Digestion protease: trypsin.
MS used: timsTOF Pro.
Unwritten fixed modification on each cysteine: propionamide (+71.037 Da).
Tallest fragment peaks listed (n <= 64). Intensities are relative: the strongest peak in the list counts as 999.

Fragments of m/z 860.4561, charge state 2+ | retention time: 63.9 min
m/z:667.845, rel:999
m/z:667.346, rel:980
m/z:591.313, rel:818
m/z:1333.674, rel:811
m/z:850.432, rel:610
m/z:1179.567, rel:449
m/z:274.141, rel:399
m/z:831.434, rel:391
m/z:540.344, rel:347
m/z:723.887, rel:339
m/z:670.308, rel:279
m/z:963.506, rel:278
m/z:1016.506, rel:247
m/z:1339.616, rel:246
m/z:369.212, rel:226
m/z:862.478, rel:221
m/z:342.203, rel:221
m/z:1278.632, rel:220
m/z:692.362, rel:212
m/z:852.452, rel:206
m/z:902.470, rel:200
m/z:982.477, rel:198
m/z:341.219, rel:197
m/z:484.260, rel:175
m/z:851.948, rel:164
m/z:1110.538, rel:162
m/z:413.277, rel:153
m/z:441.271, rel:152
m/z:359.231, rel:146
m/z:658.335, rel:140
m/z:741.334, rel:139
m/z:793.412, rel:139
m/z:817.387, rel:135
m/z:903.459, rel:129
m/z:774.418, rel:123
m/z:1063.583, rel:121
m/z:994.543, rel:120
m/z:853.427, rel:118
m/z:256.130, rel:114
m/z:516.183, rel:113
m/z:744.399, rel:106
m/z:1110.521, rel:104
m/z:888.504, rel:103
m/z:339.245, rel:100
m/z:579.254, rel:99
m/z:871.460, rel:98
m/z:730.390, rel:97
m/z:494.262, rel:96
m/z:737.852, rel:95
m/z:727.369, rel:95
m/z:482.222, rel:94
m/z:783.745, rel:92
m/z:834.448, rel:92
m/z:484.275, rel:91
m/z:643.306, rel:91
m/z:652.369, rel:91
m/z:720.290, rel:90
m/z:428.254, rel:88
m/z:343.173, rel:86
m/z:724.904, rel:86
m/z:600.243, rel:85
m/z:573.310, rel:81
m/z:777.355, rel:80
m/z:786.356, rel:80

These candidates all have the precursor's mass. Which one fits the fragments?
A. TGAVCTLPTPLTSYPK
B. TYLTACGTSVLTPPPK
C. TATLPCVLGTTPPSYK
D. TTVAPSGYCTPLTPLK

Answer: C (TATLPCVLGTTPPSYK).

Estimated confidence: 99%
Assigned peaks:
494.262 → y4
591.313 → y5 +P
692.362 → y6 +T
793.412 → y7 +T
850.432 → y8 +G
963.506 → y9 +L
1333.674 → y12 +PCV
667.346 → y12++
723.887 → y13++ +L
774.418 → y14++ +T
274.141 → b3 +TAT
484.275 → b5 +LP
573.310 → y5-H2O
256.130 → b3-H2O
369.212 → b4-H2O
851.948 → precursor-NH3++
484.260 → int(LPCV)
667.845 → y12++ isotope
852.452 → precursor-NH3++ isotope